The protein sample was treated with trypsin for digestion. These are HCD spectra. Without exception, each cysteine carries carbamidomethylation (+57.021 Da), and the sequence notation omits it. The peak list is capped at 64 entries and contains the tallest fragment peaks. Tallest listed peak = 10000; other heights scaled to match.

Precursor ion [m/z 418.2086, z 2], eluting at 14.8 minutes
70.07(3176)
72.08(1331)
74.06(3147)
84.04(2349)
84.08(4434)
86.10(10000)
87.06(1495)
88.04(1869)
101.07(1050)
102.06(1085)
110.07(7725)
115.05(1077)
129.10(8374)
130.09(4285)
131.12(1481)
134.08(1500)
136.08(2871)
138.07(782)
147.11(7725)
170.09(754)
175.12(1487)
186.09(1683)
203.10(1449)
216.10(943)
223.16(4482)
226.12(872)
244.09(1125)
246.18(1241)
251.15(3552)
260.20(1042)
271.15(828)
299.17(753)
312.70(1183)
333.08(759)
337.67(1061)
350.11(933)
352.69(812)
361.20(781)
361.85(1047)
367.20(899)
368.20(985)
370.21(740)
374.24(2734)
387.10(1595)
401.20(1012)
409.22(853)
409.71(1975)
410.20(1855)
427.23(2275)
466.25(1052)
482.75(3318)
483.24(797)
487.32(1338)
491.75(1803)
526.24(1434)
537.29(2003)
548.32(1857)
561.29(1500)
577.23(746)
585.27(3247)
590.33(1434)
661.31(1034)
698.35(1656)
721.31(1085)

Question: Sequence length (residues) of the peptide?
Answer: 7 residues long.

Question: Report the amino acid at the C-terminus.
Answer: The residue is lysine (K).

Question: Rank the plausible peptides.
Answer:
  HISMGYK - 98%

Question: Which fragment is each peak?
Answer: y1 +K (147.11); y3 +GY (367.20); y5 +SM (585.27); y6 +I (698.35); b2 +HI (251.15); b5 +SMG (526.24); y1-H2O (129.10); y1-NH3 (130.09); a2 (223.16); immonium K-NH3 (84.08); immonium L/I (86.10); immonium H (110.07); immonium Y (136.08)